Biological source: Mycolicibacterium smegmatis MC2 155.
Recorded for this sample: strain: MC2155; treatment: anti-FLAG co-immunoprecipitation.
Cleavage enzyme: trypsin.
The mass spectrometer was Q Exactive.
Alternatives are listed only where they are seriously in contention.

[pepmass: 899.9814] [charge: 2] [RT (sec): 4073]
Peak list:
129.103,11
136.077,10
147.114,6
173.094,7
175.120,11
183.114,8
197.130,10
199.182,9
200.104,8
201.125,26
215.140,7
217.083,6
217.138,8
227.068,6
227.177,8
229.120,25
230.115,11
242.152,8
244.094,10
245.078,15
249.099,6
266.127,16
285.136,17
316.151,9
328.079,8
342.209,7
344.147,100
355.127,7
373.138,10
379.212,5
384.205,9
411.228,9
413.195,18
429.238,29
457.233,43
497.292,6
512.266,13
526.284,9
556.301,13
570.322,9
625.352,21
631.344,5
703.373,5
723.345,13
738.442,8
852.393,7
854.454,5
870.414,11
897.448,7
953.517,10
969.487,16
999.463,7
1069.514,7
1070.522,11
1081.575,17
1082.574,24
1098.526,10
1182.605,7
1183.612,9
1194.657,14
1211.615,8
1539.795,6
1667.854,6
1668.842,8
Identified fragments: 229.12 = b2 +ID; 344.15 = b3 +D; 457.23 = b4 +I; 570.32 = b5 +I; 953.52 = b8 +VFH; 1081.58 = b9 +Q; 1194.66 = b10 +L; 1667.85 = b14; 1211.62 = y10-H2O; 201.13 = a2; 316.15 = a3; 429.24 = a4; 355.13 = internal-QDE-H2O; 373.14 = internal-QDE; 379.21 = internal-HQL; 384.21 = internal-VFH; 413.20 = internal-FHQ; 497.29 = internal-IVFH; 512.27 = internal-VFHQ; 526.28 = internal-FHQL
Match: IDDIIVFHQLTQDEI, probable
Modifications: none
Precursor error: +18.5 ppm
Explained intensity: 47%
Bonds covered: 8 of 14
Protein's organism: Mycolicibacterium smegmatis